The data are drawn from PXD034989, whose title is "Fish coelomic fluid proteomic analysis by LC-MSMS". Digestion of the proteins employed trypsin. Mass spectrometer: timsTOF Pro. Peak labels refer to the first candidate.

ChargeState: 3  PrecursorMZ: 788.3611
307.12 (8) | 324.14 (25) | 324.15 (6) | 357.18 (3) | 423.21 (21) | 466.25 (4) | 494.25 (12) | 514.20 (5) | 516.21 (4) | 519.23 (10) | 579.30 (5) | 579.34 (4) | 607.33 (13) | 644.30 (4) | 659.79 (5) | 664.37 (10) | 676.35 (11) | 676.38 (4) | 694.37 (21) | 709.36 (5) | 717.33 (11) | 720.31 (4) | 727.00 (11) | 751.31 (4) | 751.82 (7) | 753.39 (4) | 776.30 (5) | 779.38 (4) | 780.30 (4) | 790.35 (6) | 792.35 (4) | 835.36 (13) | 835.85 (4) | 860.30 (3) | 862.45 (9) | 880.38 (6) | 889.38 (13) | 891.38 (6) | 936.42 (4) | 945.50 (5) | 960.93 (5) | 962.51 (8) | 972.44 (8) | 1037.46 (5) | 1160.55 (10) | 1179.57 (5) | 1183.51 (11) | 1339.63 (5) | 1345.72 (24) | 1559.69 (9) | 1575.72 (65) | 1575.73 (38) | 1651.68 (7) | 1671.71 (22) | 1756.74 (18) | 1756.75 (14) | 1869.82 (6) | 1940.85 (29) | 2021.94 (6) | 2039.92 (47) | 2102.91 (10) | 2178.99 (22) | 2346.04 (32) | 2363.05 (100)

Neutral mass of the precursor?
From (m/z − 1.00728) × 3 we get 2362.061 Da.

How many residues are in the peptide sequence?
The peptide has 21 residues.

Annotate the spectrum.
717.33: y6; 889.38: y8; 1183.51: y10; 751.31: y13^2; 835.36: y15^2; 1756.74: y16; 1869.82: y17; 1940.85: y18; 2039.92: y19; 324.14: b2; 423.21: b3; 494.25: b4; 607.33: b5; 694.37: b6; 862.45: b8; 2102.91: b19; 1651.68: y15-H2O; 676.35: b6-H2O; 945.50: b9-H2O; 466.25: a4; 579.34: a5; 2363.05: precursor; 357.18: internal SPAT; 751.82: y13^2 13C

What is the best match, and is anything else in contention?
WHVAISPATC(cam)GFFGDHGFDNK - 99%